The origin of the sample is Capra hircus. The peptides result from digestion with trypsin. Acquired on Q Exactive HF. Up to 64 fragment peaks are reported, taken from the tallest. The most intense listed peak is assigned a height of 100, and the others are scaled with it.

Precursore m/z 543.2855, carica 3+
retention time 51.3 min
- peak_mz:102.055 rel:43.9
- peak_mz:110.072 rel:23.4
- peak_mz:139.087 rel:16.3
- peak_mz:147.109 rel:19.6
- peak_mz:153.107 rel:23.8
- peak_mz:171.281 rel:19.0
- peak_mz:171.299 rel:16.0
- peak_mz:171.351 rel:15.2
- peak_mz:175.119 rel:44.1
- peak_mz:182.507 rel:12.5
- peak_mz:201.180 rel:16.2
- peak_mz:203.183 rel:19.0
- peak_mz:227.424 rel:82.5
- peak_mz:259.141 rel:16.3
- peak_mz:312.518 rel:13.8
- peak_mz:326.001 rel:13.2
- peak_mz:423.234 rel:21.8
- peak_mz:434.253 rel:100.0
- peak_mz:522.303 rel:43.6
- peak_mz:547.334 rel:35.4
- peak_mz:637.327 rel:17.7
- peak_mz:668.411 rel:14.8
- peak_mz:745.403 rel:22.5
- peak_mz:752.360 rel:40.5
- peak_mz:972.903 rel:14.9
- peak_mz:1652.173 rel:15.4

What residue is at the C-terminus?
The residue is arginine (R).

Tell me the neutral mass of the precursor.
Neutral mass: 1626.835 Da; formula: (m/z − 1.00728) × 3.

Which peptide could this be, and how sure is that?
[iTRAQ8plex]-ELESLDDVFTR (0.99)

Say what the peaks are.
immonium E at 102.055; y1+ at 175.119; y2-NH3+ at 259.141; y3+ at 423.234; b1+ at 434.253; y4+ at 522.303; b2+ at 547.334; y5+ at 637.327; b4-H2O+ at 745.403; y6+ at 752.360

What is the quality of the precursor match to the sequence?
We calculate m/z 543.2875, so the error is -3.7 ppm.

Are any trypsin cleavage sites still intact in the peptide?
It has none.